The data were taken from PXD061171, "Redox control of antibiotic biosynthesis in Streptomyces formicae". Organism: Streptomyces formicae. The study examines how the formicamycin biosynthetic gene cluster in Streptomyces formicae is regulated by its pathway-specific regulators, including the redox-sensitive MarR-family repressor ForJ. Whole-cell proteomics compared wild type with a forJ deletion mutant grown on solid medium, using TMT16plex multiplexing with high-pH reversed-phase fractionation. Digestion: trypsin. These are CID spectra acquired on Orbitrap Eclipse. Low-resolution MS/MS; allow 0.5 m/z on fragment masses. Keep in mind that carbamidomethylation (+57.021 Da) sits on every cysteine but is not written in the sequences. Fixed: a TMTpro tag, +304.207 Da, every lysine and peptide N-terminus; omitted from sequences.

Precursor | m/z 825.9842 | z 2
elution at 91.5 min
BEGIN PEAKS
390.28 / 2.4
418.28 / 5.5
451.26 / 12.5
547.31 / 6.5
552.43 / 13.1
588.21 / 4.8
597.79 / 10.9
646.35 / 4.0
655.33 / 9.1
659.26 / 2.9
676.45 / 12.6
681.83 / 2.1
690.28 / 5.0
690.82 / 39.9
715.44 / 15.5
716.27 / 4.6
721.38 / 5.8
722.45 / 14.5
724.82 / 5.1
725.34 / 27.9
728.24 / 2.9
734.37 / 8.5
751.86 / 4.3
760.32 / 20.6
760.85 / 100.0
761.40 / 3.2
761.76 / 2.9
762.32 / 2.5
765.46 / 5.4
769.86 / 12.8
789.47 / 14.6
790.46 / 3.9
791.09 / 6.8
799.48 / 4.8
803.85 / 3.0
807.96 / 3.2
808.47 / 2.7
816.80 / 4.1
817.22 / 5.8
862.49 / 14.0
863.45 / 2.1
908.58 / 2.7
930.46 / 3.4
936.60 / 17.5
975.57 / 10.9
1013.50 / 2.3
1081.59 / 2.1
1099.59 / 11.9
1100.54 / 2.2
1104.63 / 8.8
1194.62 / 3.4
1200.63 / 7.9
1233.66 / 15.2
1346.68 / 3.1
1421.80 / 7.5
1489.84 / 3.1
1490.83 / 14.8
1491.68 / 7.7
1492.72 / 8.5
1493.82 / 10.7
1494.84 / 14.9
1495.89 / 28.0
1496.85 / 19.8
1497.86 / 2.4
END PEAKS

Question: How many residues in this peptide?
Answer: 8 residues long.

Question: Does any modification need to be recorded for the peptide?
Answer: No modification to report.

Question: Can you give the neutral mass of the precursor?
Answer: Computed: 1649.954 Da. Method: (m/z − 1.00728) × 2.

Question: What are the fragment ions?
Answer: b5 = 936.60, y3 = 715.44, y7 = 1233.66, b4 = 789.47, y4 = 862.49, y2 = 552.43, b3 = 676.45, y1 = 451.26, b6 = 1099.59, y5 = 975.57, y6 = 1104.63, b7 = 1200.63, b2 = 547.31, b1 = 418.28, y3 M+1 = 716.27, b4 M+1 = 790.46, a5 = 908.58, a1 = 390.28, b6 M+1 = 1100.54, y4 M+1 = 863.45, b6-18 = 1081.59

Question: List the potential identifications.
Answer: LEELFYTK (0.99)